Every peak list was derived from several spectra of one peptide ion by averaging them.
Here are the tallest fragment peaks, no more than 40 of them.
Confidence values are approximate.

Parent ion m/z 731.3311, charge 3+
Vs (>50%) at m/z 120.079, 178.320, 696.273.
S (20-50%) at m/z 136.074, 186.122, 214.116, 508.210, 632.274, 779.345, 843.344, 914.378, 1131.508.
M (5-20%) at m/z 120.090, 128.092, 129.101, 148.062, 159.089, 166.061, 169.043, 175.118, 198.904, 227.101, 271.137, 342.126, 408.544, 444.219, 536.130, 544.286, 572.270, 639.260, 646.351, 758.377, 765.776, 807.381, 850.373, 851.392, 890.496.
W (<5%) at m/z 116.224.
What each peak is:
- 175.118: y1+
- 508.210: y4+
- 639.260: y5+
- 696.273: y6+
- 843.344: y7+
- 914.378: y8+
- 214.116: b2+
- 271.137: b3+
- 1131.508: b11+
- 444.219: y4-CH4SO+
- 632.274: y6-CH4SO+
- 779.345: y7-CH4SO+
- 850.373: y8-CH4SO+
- 807.381: b8-NH3+
- 186.122: a2+
- 227.101: internal PE
- 342.126: internal DPE
- 120.079: imm. F
- 136.074: imm. Y
Candidate sequences:
- NVGIDPEVYSGFAFGMGM[+15.9949]ER (85%)
Calculated monoisotopic mass: 2190.9714 Da
Explained intensity: 66%
Cleavages seen: 9 of 19
Organism: Escherichia coli

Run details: The sample material stems from Escherichia coli. Fragmentation used: HCD.